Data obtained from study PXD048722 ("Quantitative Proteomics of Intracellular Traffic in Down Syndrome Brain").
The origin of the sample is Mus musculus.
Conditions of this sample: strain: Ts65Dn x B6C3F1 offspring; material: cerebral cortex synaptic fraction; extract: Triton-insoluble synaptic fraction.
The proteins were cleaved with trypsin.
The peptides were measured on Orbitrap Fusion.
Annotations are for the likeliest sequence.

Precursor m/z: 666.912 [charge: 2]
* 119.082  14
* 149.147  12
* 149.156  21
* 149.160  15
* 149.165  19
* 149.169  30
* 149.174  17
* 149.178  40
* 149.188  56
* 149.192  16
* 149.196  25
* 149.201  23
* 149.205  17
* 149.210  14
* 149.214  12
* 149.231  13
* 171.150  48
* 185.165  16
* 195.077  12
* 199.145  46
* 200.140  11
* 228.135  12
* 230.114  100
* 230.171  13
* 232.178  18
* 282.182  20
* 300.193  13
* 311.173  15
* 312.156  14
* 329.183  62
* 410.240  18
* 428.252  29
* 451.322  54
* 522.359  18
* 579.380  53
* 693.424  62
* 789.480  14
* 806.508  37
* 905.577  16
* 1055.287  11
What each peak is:
230.114 TQ internal
693.424 y4
329.183 VTQ internal
451.322 y1
579.380 y3
171.150 a2
199.145 b2
806.508 y5
428.252 b4
282.182 b3-H2O
522.359 y2
410.240 b4-H2O
905.577 y6
311.173 VTQ-H2O internal
789.480 y5-NH3
300.193 b3
228.135 QV internal
200.140 QV-CO internal
Rank 1: VVTQVINGAK(tmtpro) (99%)
Monoisotopic mass: 1331.8097 Da
Share of listed intensity explained: 60%
Precursor neutral mass: 1331.809 Da